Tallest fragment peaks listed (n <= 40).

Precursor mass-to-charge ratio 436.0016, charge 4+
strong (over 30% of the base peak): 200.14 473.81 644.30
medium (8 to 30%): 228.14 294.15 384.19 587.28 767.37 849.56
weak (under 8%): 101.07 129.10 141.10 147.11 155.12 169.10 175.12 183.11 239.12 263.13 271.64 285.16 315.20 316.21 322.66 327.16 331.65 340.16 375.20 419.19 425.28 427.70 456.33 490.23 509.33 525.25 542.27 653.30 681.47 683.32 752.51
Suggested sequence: THTANQAAPPAPKPIVK
Reliability: 0.99
PTMs: none
Chemical formula: C78H129N23O22
Monoisotopic mass: 1739.9683 Da
Bond coverage: 10 of 16
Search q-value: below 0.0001
Order not fixed by the main ion series: T1-H2, A4-N5, P12-V16
What each peak is:
immonium Q: 101.07
y1-H2O+: 129.10
y1+: 147.11
b2+: 239.12
b5++: 263.13
y9+++: 316.21
b6++: 327.16
b3+: 340.16
y8++: 425.28
y9++: 473.81
y10++: 509.33
b5+: 525.25
b6+: 653.30
y6+: 681.47
y7+: 752.51
y8+: 849.56
Another precursor seems to contribute: NLGPDAER [z=2] - y1+ 175.12, b2+ 228.14, b3+ 285.16, y3+ 375.20, y4+ 490.23, y5+ 587.28, y6+ 644.30

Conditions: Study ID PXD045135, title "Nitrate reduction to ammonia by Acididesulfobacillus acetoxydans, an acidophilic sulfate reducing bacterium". The biological material was derived from Acididesulfobacillus acetoxydans. The sample: strain: DSM 29876; material: cells; medium: anoxic basal medium with glycerol and yeast extract; time: mid-exponential phase; treatment: sulfate as electron acceptor (20 mM sulfate). Peptides were generated by digestion with trypsin. Mass spectrometer Orbitrap Exploris 480, fragmentation HCD.